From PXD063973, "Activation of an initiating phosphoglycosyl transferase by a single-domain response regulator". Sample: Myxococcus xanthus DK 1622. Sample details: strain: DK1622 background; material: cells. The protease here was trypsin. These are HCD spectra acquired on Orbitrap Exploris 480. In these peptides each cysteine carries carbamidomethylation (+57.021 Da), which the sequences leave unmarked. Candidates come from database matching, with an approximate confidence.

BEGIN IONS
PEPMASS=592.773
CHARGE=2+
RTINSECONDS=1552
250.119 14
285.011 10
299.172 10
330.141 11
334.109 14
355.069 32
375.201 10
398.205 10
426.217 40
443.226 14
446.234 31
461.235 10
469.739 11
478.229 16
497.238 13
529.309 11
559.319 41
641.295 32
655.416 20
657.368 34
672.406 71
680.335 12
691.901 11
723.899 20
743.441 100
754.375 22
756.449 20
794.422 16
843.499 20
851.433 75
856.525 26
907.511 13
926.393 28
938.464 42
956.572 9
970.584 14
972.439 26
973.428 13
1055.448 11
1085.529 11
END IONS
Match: DMSPLYEMAK, confident, 99%
Elemental formula: C51H81N11O17S2 | Matched intensity: 28% | Measured neutral mass: 1183.531 Da | Residues whose order the peaks leave open: D1-M2, E7-K10
Marked peaks:
b3 334.109
y7(2+) 426.217
SPLY internal 461.235
y8(2+) 469.739
y4 478.229
y5 641.295
y6 754.375
y7 851.433
y8 938.464
Probable second peptide in the scan: GSANLALLAEAR [z=2] - b4 330.141, y3 375.201, b5 443.226, y4 446.234, y5 559.319, y6 672.406, y7 743.441, y8 856.525